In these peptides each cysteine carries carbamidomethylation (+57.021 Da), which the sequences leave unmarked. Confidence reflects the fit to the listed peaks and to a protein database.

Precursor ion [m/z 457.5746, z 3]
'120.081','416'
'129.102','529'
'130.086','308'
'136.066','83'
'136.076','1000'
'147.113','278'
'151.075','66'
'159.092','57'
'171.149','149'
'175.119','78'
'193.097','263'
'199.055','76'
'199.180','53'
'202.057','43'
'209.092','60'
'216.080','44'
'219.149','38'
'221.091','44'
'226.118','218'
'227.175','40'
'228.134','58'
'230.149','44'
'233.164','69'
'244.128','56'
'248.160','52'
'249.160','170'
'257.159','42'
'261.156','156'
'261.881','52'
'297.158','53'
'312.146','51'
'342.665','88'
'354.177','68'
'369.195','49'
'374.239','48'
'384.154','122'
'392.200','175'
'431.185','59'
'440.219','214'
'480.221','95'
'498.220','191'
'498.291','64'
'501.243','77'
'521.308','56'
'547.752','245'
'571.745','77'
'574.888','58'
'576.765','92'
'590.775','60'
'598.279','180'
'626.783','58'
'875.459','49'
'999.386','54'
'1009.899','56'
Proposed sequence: GYYIPQQFINK
How sure: near certain
Modified residues: none | Chemical formula: C66H95N15O17 | Precursor error: -0.8 ppm | Matched intensity: 53% | Cleavages seen: 6 of 10
Assignments:
- 120.081: immonium F
- 129.102: y1-H2O+
- 130.086: y1-NH3+
- 136.076: immonium Y
- 147.113: y1+
- 193.097: a2+
- 221.091: b2+
- 244.128: y2-NH3+
- 261.156: y2+
- 354.177: internal-PQQ
- 374.239: y3+
- 384.154: b3+
- 440.219: internal-YYI
- 501.243: internal-PQQF
- 521.308: y4+

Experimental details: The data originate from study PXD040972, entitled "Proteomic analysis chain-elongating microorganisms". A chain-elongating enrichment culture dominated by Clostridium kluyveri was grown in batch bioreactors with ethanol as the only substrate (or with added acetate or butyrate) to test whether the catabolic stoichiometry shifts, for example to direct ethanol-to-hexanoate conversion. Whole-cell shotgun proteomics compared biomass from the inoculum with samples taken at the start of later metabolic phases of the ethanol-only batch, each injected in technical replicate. Enzymatic digestion was performed using trypsin. The peptide ions were fragmented by HCD; the mass spectrometer was Q Exactive.